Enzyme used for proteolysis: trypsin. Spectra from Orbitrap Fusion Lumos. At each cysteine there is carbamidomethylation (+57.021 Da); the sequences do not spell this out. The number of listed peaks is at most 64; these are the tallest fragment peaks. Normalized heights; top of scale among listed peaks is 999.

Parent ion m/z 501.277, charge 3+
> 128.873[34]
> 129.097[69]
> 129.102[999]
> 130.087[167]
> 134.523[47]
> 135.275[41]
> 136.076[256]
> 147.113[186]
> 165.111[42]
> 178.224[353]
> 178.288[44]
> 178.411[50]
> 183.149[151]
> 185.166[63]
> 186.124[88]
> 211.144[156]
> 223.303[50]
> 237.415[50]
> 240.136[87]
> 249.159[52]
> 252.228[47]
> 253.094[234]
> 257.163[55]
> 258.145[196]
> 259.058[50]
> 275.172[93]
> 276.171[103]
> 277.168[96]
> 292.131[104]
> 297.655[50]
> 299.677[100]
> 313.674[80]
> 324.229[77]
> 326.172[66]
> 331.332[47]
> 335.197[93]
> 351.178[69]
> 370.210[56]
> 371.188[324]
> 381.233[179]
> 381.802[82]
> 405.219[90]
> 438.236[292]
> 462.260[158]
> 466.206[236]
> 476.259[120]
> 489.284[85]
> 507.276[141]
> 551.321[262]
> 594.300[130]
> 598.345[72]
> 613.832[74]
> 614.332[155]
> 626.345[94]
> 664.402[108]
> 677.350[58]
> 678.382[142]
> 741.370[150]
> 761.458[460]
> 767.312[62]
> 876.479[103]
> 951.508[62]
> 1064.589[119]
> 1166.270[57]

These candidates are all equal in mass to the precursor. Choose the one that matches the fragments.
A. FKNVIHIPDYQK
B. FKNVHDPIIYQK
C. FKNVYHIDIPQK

Option B, FKNVHDPIIYQK.

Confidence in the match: almost certain, 99%
Peak assignments:
y1-H2O: 129.10
y1-NH3: 130.09
immonium Y: 136.08
y1: 147.11
int(PI-CO): 183.15
int(PI): 211.14
int(HD): 253.09
y2-H2O: 257.16
y2-NH3: 258.15
y2: 275.17
b2: 276.17
int(YQ): 292.13
b5++: 313.67
int(PII): 324.23
int(DPI): 326.17
int(NVH): 351.18
b6++: 371.19
y6++: 381.23
y3: 438.24
int(NVHD): 466.21
b8++: 476.26
b4: 489.28
y8++: 507.28
y4: 551.32
a5: 598.35
y10++: 613.83
b10++: 614.33
b5: 626.35
y5: 664.40
b6: 741.37
y6: 761.46
y7: 876.48
b8: 951.51
b9: 1064.59